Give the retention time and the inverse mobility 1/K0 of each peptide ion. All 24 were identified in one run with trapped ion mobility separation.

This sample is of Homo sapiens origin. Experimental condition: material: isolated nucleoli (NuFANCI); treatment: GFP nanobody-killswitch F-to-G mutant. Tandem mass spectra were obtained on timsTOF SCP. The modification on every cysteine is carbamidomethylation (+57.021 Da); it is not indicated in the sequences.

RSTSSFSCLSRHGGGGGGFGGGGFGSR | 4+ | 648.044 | 24.3 min | 0.860
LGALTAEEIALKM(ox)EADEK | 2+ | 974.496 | 43.6 min | 1.173
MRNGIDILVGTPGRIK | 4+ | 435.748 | 35.4 min | 0.763
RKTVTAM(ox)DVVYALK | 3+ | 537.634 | 36.8 min | 0.860
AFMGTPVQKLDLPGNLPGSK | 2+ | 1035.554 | 43.0 min | 1.217
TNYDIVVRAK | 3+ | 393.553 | 21.9 min | 0.684
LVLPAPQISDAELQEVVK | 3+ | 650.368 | 51.3 min | 0.885
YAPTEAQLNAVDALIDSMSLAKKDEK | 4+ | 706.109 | 55.2 min | 0.900
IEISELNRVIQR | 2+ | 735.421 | 37.2 min | 1.046
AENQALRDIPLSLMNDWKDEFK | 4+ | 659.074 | 55.6 min | 0.938
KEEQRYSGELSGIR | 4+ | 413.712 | 18.0 min | 0.742
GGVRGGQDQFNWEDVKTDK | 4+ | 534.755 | 26.2 min | 0.805
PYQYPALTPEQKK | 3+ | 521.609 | 24.0 min | 0.816
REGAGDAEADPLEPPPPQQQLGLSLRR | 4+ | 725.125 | 36.2 min | 0.937
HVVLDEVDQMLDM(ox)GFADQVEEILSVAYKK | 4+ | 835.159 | 63.4 min | 1.024
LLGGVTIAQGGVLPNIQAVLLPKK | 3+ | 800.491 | 58.8 min | 1.015
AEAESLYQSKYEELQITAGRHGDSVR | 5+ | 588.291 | 30.9 min | 0.854
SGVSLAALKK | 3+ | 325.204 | 22.9 min | 0.667
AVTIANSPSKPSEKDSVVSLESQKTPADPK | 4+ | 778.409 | 25.3 min | 0.997
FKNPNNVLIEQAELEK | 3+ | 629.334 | 33.9 min | 0.828
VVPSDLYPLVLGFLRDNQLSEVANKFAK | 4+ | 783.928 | 62.8 min | 1.027
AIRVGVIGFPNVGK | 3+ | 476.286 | 41.3 min | 0.756
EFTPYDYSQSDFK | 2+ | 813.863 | 34.1 min | 1.031
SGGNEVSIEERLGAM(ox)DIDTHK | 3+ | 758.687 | 35.4 min | 0.953